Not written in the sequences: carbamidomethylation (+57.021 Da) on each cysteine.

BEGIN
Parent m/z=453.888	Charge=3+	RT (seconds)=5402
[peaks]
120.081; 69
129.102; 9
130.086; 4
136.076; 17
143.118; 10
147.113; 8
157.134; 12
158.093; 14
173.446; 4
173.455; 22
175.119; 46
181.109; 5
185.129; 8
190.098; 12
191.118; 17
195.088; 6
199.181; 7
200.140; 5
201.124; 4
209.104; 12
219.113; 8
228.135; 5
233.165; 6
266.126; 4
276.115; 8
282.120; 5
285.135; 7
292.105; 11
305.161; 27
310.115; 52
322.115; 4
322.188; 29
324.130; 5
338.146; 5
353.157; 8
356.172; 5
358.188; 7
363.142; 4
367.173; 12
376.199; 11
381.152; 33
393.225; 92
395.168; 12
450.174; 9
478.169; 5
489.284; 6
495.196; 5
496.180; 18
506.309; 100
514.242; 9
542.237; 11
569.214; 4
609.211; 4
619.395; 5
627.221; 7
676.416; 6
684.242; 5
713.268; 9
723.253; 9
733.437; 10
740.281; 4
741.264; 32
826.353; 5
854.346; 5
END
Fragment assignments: immonium F at 120.081; int(LA-CO) at 157.134; y1-NH3 at 158.093; y1 at 175.119; int(HA-CO) at 181.109; int(LA) at 185.129; int(AF-CO) at 191.118; int(GH) at 195.088; int(HA) at 209.104; int(AF) at 219.113; int(GGI) at 228.135; int(GHA) at 266.126; a3 at 282.120; b3-H2O at 292.105; y2-NH3 at 305.161; b3 at 310.115; y2 at 322.188; int(HAN(+0.98)) at 324.130; a4 at 353.157; b4-H2O at 363.142; y3-NH3 at 376.199; b4 at 381.152; y3 at 393.225; b5-H2O at 478.169; y4-NH3 at 489.284; b5 at 496.180; y4 at 506.309; b6-H2O at 609.211; y5 at 619.395; b6 at 627.221; y6 at 676.416; b7 at 684.242; a8 at 713.268; b8-H2O at 723.253; y7 at 733.437; b8 at 741.264; a9 at 826.353; b9 at 854.346
Peptide candidates:
  DGHAN(+0.98)MGGILAFR	98%
Modified residues: deamidation on N5
Monoisotopic mass: 1358.6401 Da
Bond coverage: 10 of 12
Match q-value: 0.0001
Taxon: Fusobacterium nucleatum
Measured neutral mass: 1358.642 Da
Order not shown by the fragments: D1-H3

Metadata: The sample was taken from Fusobacterium nucleatum subsp. nucleatum ATCC 23726. Recorded for this sample: strain: ATCC 23726; material: cells; genome: NZ_CP028109.1. The proteins were cleaved with trypsin. The mass spectrometer used was Orbitrap Fusion, with HCD as the fragmentation method.